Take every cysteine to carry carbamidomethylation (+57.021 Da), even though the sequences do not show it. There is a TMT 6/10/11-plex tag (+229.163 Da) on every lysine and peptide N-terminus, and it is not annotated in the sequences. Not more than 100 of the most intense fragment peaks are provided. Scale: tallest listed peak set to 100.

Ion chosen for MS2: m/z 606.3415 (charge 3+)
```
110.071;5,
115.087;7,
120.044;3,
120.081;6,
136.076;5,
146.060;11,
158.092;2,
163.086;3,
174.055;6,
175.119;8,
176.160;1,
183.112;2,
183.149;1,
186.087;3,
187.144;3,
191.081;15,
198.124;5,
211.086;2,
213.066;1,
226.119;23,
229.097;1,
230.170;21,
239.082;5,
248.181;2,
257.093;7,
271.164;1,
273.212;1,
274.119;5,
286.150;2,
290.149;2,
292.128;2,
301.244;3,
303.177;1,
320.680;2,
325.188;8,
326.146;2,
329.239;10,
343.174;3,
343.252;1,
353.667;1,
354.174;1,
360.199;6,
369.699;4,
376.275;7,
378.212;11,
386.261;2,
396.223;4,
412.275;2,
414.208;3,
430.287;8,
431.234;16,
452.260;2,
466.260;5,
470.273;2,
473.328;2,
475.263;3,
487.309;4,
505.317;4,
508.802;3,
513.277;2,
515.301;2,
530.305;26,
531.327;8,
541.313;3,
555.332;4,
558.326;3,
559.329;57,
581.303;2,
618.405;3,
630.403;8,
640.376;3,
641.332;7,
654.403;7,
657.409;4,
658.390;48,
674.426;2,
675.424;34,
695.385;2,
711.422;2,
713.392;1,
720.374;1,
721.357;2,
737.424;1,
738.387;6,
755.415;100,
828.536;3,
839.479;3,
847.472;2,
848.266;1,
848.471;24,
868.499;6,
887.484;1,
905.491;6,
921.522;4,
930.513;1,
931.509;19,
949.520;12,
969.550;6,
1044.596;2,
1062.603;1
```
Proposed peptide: VTEVW[Trp->Kynurenin]TLPQVAGQR
Confidence: 90%
Could also be: none
Mods: oxidation to kynurenine on W5; Share of listed intensity explained: 60%; Bond coverage: 11 of 13; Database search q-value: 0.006; Protein: Retinol-binding protein 3 (RBP3, P10745); Protein positions: 820-833; Species: Homo sapiens; Neutral mass: 1816.003 Da; Order not shown by the fragments: V4-W5, P8-Q9
Peak assignments: y1 at 175.119; y2 at 303.177; y3 at 360.199; y4 at 431.234; y5 at 530.305; y7 at 755.415; y7++ at 378.212; y8 at 868.499; y9 at 969.550; b1 at 329.239; b2 at 430.287; b3 at 559.329; b5 at 848.471; b6 at 949.520; b7 at 1062.603; y1-NH3 at 158.092; y2-NH3 at 286.150; y3-NH3 at 343.174; y4-NH3 at 414.208; y5-NH3 at 513.277; y6-NH3 at 641.332; y7-NH3 at 738.387; y7-NH3++ at 369.699; b2-H2O at 412.275; b3-H2O at 541.313; b6-H2O at 931.509; b7-H2O at 1044.596; a1 at 301.244; a6 at 921.522; int. GQ at 186.087; int. PQ-CO at 198.124; int. PQ at 226.119; int. W[Trp->Kynurenin]T-H2O at 274.119; int. VW[Trp->Kynurenin] at 290.149; int. W[Trp->Kynurenin]T at 292.128; int. PQV at 325.188; int. PQVA at 396.223; int. PQVAGQ at 581.303; cleaved tag at 230.170

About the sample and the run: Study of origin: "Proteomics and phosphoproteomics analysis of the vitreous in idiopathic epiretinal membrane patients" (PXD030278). Sample organism: Homo sapiens. Experimental condition: material: vitreous humor. Proteins were subjected to digestion with trypsin. Instrument = Orbitrap Exploris 480; fragmentation = HCD.